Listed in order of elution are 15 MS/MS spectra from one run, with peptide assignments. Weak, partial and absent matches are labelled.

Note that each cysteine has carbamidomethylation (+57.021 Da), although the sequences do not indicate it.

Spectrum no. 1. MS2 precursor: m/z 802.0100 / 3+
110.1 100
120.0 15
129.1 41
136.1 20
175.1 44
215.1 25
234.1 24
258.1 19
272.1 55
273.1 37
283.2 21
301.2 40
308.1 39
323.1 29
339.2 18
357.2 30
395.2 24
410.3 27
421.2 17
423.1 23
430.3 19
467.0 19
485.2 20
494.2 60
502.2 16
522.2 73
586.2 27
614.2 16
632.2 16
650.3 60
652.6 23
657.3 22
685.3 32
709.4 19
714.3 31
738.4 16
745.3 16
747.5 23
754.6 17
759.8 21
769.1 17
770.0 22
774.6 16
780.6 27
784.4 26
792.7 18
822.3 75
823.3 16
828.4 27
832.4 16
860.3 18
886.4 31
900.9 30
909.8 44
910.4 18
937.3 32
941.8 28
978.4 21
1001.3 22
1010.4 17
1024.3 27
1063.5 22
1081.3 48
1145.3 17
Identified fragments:
  110.1 Imm-H
  120.0 Imm-F
  136.1 Imm-Y
  175.1 y1
  215.1 b2
  272.1 b3
  485.2 y3
  494.2 a5
  522.2 b5
  586.2 y4
  657.3 a6
  685.3 b6
  714.3 y5
  759.8 b14^2
  769.1 y20^3
  832.4 b7
  860.3 y15^2
  886.4 y7
  900.9 b17-H2O^2
  909.8 b17^2
  941.8 y16^2
  1001.3 y8
  1010.4 y17^2
  1145.3 y10
Best hit: VDGLHYFSDD[Dehydrated]KGSDGDQTYM[Oxidation]R, probability 0.35; alternatively VDGLHYFSD[Dehydrated]DKGSDGDQTYM[Oxidation]R, probability 0.35; alternatively VDGLHYFS[Dehydrated]DDKGSDGDQTYM[Oxidation]R, probability 0.10; alternatively other, probability 0.20
The site of the modification is ambiguous.

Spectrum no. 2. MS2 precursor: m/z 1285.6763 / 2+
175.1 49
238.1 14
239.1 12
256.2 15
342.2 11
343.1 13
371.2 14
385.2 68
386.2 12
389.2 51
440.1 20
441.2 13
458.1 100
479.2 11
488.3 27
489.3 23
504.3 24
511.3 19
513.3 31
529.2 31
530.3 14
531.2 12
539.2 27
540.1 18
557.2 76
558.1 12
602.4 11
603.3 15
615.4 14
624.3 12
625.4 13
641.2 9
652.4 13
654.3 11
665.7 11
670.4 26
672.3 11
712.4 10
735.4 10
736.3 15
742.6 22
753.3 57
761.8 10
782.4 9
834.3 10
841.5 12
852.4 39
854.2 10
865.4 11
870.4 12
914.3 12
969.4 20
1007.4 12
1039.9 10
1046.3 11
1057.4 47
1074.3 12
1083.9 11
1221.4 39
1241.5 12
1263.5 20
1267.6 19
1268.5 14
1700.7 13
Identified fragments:
  175.1 y1
  238.1 b2-H2O
  256.2 b2
  343.1 b3
  385.2 y3
  386.2 y3 iso1
  440.1 b4-H2O
  458.1 b4
  513.3 y4
  529.2 a5
  539.2 b5-H2O
  557.2 b5
  558.1 b5 iso1
  624.3 y5-NH3
  652.4 b6-H2O
  670.4 b6
  742.6 y6
  753.3 b7-H2O
  841.5 y7
  852.4 b8-H2O
  870.4 b8
  969.4 y8
  1057.4 y19^2
  1700.7 y15
Best hit: [Acetyl]-VNSDVLTVSTVNSQDQVTQKPLR, probability 0.85; alternatively other, probability 0.15

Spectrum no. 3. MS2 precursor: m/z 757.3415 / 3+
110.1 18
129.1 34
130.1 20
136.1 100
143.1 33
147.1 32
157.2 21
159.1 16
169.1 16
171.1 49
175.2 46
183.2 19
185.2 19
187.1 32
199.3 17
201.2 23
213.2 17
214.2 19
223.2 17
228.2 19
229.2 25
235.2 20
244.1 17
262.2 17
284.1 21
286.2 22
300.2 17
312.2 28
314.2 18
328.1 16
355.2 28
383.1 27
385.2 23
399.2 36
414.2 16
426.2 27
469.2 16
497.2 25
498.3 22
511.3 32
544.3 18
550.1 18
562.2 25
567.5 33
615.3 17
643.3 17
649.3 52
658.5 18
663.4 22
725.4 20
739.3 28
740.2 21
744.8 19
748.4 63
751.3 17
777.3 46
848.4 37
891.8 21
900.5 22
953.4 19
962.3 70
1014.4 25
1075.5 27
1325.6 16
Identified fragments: -
Best hit: unidentified

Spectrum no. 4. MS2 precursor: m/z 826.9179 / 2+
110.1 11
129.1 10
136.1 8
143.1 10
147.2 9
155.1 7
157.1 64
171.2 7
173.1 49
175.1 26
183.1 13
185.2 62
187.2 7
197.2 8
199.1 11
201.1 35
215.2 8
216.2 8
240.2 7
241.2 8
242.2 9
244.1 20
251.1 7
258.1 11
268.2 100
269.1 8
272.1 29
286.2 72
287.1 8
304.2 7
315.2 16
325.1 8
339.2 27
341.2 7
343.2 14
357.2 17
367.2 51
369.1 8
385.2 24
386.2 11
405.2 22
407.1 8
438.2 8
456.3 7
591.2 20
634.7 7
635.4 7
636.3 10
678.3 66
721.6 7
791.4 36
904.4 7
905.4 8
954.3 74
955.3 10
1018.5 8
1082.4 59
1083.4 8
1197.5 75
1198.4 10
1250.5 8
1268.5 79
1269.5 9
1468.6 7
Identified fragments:
  136.1 Imm-Y
  157.1 a2
  175.1 y1
  185.2 b2
  258.1 a3
  268.2 b3-H2O
  286.2 b3
  304.2 y2
  357.2 a4
  367.2 b4-H2O
  385.2 b4
  405.2 y3
  438.2 b5-H2O
  456.3 b5
  591.2 y4
  634.7 y10^2
  678.3 y5
  791.4 y6
  954.3 y7
  955.3 y7 iso1
  1082.4 y8
  1083.4 y8 iso1
  1197.5 y9
  1198.4 y9 iso1
  1250.5 y10-H2O
  1268.5 y10
  1269.5 y10 iso1
  1468.6 y12
Best hit: AITVAN[Deamidated]QYISWTER, probability 0.90; alternatively AITVANQ[Deamidated]YISWTER, probability 0.10
The site of the modification is ambiguous.

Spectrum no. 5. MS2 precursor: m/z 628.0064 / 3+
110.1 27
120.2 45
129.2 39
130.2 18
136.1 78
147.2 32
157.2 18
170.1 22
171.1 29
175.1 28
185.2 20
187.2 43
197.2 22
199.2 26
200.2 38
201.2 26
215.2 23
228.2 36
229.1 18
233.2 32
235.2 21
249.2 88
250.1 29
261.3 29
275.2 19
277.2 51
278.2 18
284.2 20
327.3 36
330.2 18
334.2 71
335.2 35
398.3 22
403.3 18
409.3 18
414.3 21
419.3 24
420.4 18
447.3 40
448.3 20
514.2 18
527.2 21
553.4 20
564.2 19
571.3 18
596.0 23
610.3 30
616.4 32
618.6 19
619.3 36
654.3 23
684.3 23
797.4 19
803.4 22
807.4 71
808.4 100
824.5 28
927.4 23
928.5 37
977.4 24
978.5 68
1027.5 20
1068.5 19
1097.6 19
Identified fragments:
  129.2 y1-H2O
  147.2 y1
  275.2 y2
  403.3 y3
  527.2 b10^2
  553.4 b5-H2O
  571.3 b5
  616.4 y5
  654.3 b6-H2O
  824.5 b8-H2O
  927.4 y8
  1097.6 y10
Best hit: QINSQTLGLD[Dehydrated]TLNVQQK, probability 0.20; alternatively QINSQT[Dehydrated]LGLDTLNVQQK, probability 0.10; alternatively QINSQTLGLDT[Dehydrated]LNVQQK, probability 0.10; alternatively other, probability 0.60
The site of the modification is ambiguous.

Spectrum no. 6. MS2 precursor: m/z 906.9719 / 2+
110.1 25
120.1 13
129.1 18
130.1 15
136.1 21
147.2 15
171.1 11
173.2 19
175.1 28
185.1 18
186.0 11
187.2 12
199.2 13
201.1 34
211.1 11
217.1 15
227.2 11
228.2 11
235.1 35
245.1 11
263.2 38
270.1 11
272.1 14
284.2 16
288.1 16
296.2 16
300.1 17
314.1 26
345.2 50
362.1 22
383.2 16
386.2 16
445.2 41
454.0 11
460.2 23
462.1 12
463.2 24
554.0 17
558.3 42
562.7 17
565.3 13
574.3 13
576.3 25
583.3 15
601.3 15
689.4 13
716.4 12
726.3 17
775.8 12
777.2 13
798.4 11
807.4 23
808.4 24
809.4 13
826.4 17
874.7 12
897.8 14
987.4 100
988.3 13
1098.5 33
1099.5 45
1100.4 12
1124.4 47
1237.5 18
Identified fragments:
  110.1 Imm-H
  136.1 a1
  175.1 y1
  235.1 a2
  245.1 b2-H2O
  263.2 b2
  270.1 y2-H2O
  288.1 y2
  345.2 y3
  362.1 b3
  445.2 b4-H2O
  460.2 y4
  463.2 b4
  558.3 b5-H2O
  562.7 y10^2
  576.3 b5
  689.4 b6
  777.2 y7
  798.4 a7
  808.4 b7-H2O
  809.4 b7-H2O iso1
  826.4 b7
  987.4 y9
  988.3 y9 iso1
  1124.4 y10
  1237.5 y11
Best hit: M[Dioxidation]VVTLIHPIAMDDGLR, probability 0.90

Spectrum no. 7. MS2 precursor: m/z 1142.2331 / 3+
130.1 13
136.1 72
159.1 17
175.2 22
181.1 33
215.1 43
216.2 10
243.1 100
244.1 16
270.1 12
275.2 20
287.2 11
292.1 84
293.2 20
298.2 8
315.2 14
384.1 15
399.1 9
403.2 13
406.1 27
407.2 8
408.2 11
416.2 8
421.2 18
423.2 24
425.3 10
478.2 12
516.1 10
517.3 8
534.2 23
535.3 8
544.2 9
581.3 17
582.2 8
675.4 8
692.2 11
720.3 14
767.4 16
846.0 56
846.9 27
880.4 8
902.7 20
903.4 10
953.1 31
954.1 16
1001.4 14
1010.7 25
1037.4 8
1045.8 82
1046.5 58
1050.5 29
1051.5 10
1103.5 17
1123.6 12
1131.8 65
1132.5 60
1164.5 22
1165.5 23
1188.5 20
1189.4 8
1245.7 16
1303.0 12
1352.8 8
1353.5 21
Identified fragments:
  136.1 Imm-Y
  159.1 Imm-W
  175.2 y1
  215.1 a2
  243.1 b2
  384.1 y7^2
  406.1 b3
  408.2 y3-NH3
  425.3 y3
  516.1 b4-H2O
  534.2 b4
  535.3 b4 iso1
  581.3 y5
  582.2 y5 iso1
  720.3 b5
  767.4 y7
  846.0 y16^2
  880.4 y8
  902.7 y17^2 or y26^3
  953.1 y18^2
  1010.7 y19^2
  1045.8 y20^2
  1050.5 y10
  1051.5 y10 iso1
  1103.5 y21^2
  1164.5 y11
  1188.5 y23^2 or b21^2
  1245.7 y24^2
  1303.0 y25^2
  1353.5 y26^2
Best hit: LEYQWTNNIGDAN[Deamidated]TIGTRPDNGLLSVGVSYR, probability 0.65; alternatively LEYQWTNNIGDANTIGTRPDN[Deamidated]GLLSVGVSYR, probability 0.25
The site of the modification is ambiguous.

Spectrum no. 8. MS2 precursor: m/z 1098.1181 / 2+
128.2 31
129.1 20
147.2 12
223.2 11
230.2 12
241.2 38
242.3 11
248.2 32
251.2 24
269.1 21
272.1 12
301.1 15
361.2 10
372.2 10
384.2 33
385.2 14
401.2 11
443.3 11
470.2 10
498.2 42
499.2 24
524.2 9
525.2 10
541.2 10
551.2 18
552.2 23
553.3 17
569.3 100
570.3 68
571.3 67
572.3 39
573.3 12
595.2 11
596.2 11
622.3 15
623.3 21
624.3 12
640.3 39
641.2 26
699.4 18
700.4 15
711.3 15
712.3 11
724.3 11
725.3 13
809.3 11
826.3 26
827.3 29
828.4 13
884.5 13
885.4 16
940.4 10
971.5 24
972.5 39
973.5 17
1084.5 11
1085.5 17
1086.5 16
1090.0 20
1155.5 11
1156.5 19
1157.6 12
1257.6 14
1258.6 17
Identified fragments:
  128.2 a1
  147.2 y1
  241.2 a2
  248.2 y2
  251.2 b2-H2O
  269.1 b2
  361.2 y3
  384.2 b3
  470.2 a4
  498.2 b4
  541.2 a5
  551.2 b5-H2O
  552.2 b5-NH3
  569.3 b5
  622.3 b6-H2O
  623.3 b6-NH3
  640.3 b6
  699.4 y6
  711.3 b7
  809.3 b8-NH3
  826.3 b8
  884.5 y8
  971.5 y9
  1084.5 y10
  1155.5 y11
Best hit: [Acetyl]-LLDNAAADLTAISGQKPLITK, probability 0.90

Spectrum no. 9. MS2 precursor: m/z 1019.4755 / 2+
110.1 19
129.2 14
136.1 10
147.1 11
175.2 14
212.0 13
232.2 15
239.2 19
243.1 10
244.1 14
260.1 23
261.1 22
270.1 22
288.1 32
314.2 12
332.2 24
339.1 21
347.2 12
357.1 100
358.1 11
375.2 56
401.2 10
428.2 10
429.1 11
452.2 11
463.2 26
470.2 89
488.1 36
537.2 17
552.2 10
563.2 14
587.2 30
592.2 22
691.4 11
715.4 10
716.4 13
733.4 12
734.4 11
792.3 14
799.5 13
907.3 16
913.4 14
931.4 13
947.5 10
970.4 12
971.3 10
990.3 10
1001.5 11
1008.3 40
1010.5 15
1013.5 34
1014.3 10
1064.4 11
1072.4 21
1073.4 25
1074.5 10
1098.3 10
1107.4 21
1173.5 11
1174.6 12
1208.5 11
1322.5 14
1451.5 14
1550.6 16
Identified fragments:
  147.1 y1
  243.1 y2-H2O
  244.1 y2-NH3
  260.1 a2
  261.1 y2
  270.1 b2-H2O
  288.1 b2
  314.2 y3-H2O
  332.2 y3
  347.2 a3
  357.1 b3-H2O
  375.2 b3
  463.2 y4
  470.2 b4-H2O
  488.1 b4
  587.2 b5
  592.2 y5
  691.4 y6
  716.4 b6
  792.3 y7
  907.3 y8
  913.4 b8-H2O
  931.4 b8
  990.3 y9-H2O
  1008.3 y9
  1010.5 parent-H2O^2
  1013.5 b9-NH3
  1014.3 b9-NH3 iso1
  1107.4 y10
  1208.5 y11
  1322.5 y12
  1451.5 y13
  1550.6 y14
Best hit: [Acetyl]-NMSIVENTVTDTVEMANK, probability 0.90

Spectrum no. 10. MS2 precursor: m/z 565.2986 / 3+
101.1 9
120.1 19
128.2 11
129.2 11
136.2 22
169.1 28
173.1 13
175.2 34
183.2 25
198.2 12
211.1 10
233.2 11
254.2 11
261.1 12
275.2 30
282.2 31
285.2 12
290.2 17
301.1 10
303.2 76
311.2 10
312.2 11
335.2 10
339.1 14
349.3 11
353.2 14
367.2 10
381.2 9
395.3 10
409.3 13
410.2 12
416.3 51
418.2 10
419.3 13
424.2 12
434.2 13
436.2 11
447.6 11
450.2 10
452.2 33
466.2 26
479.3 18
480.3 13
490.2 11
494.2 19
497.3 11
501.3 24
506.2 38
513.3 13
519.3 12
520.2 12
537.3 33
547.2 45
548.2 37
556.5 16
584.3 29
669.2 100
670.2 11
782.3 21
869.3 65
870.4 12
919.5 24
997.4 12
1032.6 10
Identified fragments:
  120.1 Imm-F
  136.2 Imm-Y
  175.2 y1
  275.2 a2
  290.2 y2
  303.2 b2
  335.2 y5^2
  416.3 b3
  419.3 y3
  506.2 y4
  513.3 b4 or b9^2
  584.3 b5
  669.2 y5
  670.2 y5 iso1
  782.3 y6
  869.3 y7
  870.4 y7 iso1
  997.4 y8
Best hit: [Acetyl]-LFIPAIQSIYSEDR, probability 0.90

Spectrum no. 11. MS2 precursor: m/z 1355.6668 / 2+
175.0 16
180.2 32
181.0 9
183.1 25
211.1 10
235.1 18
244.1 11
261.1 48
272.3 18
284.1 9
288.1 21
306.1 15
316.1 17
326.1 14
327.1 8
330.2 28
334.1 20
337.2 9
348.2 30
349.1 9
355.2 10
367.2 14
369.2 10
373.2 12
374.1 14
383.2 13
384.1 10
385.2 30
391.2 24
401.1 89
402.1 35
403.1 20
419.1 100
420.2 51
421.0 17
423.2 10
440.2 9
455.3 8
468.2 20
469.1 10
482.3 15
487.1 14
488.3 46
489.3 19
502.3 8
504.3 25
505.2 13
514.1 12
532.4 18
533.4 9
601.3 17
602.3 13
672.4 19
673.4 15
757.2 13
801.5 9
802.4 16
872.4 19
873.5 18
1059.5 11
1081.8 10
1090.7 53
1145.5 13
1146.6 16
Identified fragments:
  175.0 y1
  261.1 b2
  288.1 y2
  330.2 b3-H2O
  348.2 b3
  383.2 y3-H2O
  391.2 a4
  401.1 y3 or b4-H2O
  419.1 b4
  488.3 y4
  489.3 y4 iso1
  504.3 a5
  514.1 b5-H2O
  532.4 b5
  601.3 y5
  672.4 y6
  801.5 y7
  872.4 y8
  1145.5 y10 or a11
  1146.6 y20^2
Best hit: LM[Oxidation]SAIPLN[Deamidated]GVCDNYSWAEAISLLR, probability 0.80; alternatively LM[Oxidation]SAIPLNGVCDN[Deamidated]YSWAEAISLLR, probability 0.10
The site of the modification is ambiguous.

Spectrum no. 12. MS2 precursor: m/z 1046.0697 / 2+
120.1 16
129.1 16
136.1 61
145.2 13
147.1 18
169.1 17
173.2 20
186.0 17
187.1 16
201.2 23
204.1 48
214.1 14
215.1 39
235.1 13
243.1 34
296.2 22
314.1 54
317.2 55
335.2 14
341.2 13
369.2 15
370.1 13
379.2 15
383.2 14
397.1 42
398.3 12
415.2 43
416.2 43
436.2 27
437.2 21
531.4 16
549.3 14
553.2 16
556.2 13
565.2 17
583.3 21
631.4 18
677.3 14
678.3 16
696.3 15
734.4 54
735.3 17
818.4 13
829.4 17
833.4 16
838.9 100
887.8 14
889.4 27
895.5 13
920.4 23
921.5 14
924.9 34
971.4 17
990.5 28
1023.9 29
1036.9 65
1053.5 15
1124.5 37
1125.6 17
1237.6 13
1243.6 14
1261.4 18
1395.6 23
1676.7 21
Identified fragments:
  129.1 y1-H2O
  147.1 y1
  186.0 y2-H2O
  204.1 y2
  215.1 a2
  243.1 b2
  296.2 b3-H2O
  314.1 b3
  317.2 y3
  397.1 b4-H2O
  415.2 b4
  416.2 y4
  553.2 y5
  565.2 b6-H2O
  583.3 b6
  678.3 b7-H2O
  696.3 b7
  838.9 y18^2
  889.4 y19^2
  895.5 y9
  924.9 y20^2
  1036.9 parent-H2O^2
  1053.5 y11
  1124.5 y12
  1125.6 b12
  1237.6 y13
Best hit: EIATPAISALASAASALDVIGK with a sodium ion in place of a proton (+21.982 Da) (unlocalised), probability 0.90

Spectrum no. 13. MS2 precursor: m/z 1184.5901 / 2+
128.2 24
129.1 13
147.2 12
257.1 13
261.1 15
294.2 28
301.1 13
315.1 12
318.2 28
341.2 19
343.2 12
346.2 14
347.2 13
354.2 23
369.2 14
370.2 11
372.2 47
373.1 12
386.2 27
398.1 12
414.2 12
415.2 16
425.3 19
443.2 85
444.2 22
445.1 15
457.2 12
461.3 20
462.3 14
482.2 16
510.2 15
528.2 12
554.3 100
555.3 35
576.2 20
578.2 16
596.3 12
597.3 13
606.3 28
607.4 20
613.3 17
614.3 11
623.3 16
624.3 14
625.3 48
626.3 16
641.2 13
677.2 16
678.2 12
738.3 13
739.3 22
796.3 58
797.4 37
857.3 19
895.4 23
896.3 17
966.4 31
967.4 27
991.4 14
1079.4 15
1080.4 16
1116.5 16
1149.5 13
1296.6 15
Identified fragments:
  147.2 y1
  301.1 b4
  347.2 y3
  386.2 a5
  414.2 b5
  443.2 a6 or y4-H2O
  461.3 y4
  510.2 b7-H2O
  528.2 b7
  576.2 y5
  613.3 a8
  623.3 b8-H2O
  641.2 b8
  739.3 y6
  796.3 y7
  797.4 y7 iso1
  895.4 y8
  896.3 y8 iso1
  966.4 y9
  1079.4 y10
Best hit: AGN[Deamidated]GLGGLSTMLSEIAVGYDNSLK, probability 0.90

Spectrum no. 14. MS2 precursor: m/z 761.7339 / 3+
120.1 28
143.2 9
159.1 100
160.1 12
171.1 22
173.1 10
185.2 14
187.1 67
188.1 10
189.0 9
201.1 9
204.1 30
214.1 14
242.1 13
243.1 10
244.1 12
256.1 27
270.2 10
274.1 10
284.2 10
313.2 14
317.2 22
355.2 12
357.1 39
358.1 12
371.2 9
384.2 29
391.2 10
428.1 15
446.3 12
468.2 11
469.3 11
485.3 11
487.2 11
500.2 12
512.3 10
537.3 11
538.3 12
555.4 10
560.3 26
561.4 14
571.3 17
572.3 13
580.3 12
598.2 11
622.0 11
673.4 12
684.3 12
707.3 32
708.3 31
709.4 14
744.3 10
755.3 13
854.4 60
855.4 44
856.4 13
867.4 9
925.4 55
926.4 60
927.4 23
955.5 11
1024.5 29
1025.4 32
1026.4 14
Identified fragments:
  120.1 Imm-F
  159.1 a2
  187.1 b2
  204.1 y2
  256.1 b3-H2O
  274.1 b3
  317.2 y3
  357.1 b4-H2O
  358.1 b4-H2O iso1
  446.3 y4
  560.3 y5
  707.3 y6
  854.4 y7
  925.4 y8
  955.5 b10-NH3 or y18^2
  1024.5 y9
Best hit: SVSTPSAQTLSSLVAFFNQ[Deamidated]LGK, probability 0.80; alternatively SVSTPSAQTLSSLVAFFN[Deamidated]QLGK, probability 0.20
The site of the modification is ambiguous.

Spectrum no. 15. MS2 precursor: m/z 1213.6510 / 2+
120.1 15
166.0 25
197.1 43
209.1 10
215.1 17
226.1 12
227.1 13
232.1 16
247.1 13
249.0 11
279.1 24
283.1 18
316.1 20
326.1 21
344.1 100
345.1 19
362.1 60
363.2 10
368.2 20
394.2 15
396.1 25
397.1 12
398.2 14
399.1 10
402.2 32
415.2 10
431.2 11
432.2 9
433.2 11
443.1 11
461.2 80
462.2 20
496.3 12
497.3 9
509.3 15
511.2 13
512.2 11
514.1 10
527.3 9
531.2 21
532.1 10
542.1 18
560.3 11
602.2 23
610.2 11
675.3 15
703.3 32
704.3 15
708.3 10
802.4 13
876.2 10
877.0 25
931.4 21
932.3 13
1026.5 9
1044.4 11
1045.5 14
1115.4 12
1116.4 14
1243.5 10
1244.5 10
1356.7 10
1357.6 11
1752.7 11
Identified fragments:
  120.1 Imm-F
  197.1 b2-H2O
  215.1 b2 or y2-NH3
  232.1 y2
  344.1 b3-H2O
  362.1 b3
  363.2 b3 iso1
  402.2 y4
  433.2 a4
  443.1 b4-H2O
  461.2 b4
  462.2 b4 iso1
  531.2 y5
  532.1 y5 iso1
  542.1 b5-H2O
  560.3 b5
  602.2 y6
  675.3 b6
  703.3 y7
  704.3 y7 iso1
  802.4 y8
  931.4 y9
  932.3 y9 iso1
  1026.5 y10-H2O
  1044.4 y10
  1115.4 y11
  1243.5 y12
  1356.7 y13
Best hit: [Acetyl]-ATFVVDPQGIIQAIEVTAEGIGR, probability 0.90

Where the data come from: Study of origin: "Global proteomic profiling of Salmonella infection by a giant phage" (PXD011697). Sample: Salmonella phage SPN3US. Sample conditions: material: cells; medium: M9CA medium with glucose. For digestion, trypsin was used. Instrument = Orbitrap Fusion Lumos. Expect fragment mass errors of up to 0.5 m/z.